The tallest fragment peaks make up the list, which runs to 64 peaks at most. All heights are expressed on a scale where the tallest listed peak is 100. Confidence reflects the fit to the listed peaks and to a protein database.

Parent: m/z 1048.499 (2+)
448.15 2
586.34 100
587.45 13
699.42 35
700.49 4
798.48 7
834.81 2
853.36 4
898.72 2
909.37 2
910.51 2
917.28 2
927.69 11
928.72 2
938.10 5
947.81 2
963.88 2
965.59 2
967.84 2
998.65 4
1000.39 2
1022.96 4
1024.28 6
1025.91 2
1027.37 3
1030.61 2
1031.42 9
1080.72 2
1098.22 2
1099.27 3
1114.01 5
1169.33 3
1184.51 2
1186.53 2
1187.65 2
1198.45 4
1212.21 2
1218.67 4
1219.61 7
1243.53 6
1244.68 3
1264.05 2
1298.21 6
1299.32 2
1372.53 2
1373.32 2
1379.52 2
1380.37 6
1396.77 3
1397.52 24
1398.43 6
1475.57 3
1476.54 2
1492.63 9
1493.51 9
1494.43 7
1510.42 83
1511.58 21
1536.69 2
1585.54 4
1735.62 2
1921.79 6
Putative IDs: {"NAIDFYEGMGAEVLPQWR": "secure, 99%"}
Chemical formula: C95H138N24O28S
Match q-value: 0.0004
Stretches of unproven order: N1-E7, M9-G10, P15-W17
Fragment matches:
448.15 2 ?
586.34 100 y4
587.45 13 y4 isotope
699.42 35 y5
700.49 4 y5 isotope
798.48 7 y6
834.81 2 ?
853.36 4 b7
898.72 2 ?
909.37 2 ?
910.51 2 ?
917.28 2 ?
927.69 11 y7
928.72 2 y7 isotope
938.10 5 ?
947.81 2 ?
963.88 2 ?
965.59 2 ?
967.84 2 ?
998.65 4 y8
1000.39 2 ?
1022.96 4 ?
1024.28 6 b9-NH3
1025.91 2 ?
1027.37 3 ?
1030.61 2 ?
1031.42 9 ?
1080.72 2 ?
1098.22 2 ?
1099.27 3 ?
1114.01 5 ?
1169.33 3 b11
1184.51 2 ?
1186.53 2 y10
1187.65 2 y10 isotope
1198.45 4 ?
1212.21 2 ?
1218.67 4 ?
1219.61 7 ?
1243.53 6 y11
1244.68 3 y11 isotope
1264.05 2 ?
1298.21 6 ?
1299.32 2 ?
1372.53 2 ?
1373.32 2 ?
1379.52 2 b13-H2O
1380.37 6 ?
1396.77 3 ?
1397.52 24 b13
1398.43 6 b13 isotope
1475.57 3 ?
1476.54 2 ?
1492.63 9 b14-H2O
1493.51 9 b14-NH3
1494.43 7 b14-NH3 isotope
1510.42 83 b14
1511.58 21 b14 isotope
1536.69 2 ?
1585.54 4 ?
1735.62 2 ?
1921.79 6 b17

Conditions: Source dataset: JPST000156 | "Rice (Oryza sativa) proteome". Sample species: Oryza sativa. Experimental condition: material: undifferentiated cultured cells; extract: tryptic digest. The digesting enzyme was trypsin. MS/MS acquired on LTQ Orbitrap. Fragment tolerance: 0.5 m/z.